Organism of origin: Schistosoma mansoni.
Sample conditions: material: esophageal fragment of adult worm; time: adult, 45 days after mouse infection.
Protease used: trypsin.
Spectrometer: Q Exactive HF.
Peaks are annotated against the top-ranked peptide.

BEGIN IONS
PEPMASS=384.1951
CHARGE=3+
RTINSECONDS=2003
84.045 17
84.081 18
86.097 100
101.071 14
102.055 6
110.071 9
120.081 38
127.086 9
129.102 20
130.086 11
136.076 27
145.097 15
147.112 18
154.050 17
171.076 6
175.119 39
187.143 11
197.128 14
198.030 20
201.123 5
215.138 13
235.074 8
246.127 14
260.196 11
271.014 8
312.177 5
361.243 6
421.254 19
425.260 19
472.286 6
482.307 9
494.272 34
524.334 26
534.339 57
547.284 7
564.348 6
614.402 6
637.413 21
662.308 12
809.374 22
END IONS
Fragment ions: 175.119 (y1 +R), 547.284 (y4 +KED), 662.308 (y5 +D), 809.374 (y6 +F), 201.123 (a2), 84.045 (immonium E-18), 84.081 (immonium K-17), 86.097 (immonium L/I), 102.055 (immonium E), 120.081 (immonium F)
Sequences that fit:
1) VELFDKEDR | moderate
2) EVIFDEDRK | very weak
Neutral mass: 1149.563 Da